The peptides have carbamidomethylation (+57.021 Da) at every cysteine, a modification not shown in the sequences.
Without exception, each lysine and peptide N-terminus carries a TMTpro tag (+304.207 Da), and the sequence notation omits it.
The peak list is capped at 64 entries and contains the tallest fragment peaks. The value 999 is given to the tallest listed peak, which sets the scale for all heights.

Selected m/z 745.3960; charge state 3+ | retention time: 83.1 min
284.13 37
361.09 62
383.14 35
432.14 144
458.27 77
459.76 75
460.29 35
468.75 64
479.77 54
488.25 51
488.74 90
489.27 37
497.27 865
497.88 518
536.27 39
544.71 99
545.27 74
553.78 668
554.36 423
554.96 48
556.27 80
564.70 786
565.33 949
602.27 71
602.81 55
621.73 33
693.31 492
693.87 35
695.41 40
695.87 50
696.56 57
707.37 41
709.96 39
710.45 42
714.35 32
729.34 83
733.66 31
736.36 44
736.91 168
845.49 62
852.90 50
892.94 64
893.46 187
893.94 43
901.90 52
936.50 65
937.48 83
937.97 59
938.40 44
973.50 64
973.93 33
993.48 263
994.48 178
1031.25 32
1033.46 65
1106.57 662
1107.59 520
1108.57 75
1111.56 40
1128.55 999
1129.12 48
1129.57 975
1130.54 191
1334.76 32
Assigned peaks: [(361.09, "y3+"), (432.14, "y4+"), (845.49, "y8+"), (1128.55, "y10+"), (564.70, "y10++"), (707.37, "b4+"), (936.50, "b6+"), (993.48, "b7+"), (1106.57, "b8+"), (553.78, "b8++"), (602.27, "b9++"), (695.41, "b10++"), (937.48, "b15++"), (729.34, "y7-NH3+"), (893.46, "b14-H2O++ or b14-NH3++"), (994.48, "b7+ iso1"), (1107.59, "b8+ iso1")]
Call: SLSDTQGLPWVNTVAADR
P(correct): 0.99
PTMs: only the fixed ones
Elemental formula: C91[13C]7H157N25[15N]2O32
Calculated mass: 2233.1664 Da
Precursor mass error: -0.1 ppm
Matched intensity: 43%
Bonds covered: 8 of 17
Precursor neutral mass: 2233.166 Da
Order not fixed by the main ion series: S1-D4, T5-Q6, V11-V14, A16-R18

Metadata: Organism: Streptomyces formicae. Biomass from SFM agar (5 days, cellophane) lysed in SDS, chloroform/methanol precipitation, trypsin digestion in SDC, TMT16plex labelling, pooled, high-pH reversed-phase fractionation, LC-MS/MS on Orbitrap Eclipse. Experimental condition: material: whole-cell biomass; medium: SFM agar; time: 5 days growth. Digestion enzyme: trypsin. The fragmentation method was CID, and the measurements were made on Orbitrap Eclipse. The fragment scans are low resolution (about ±0.5 m/z).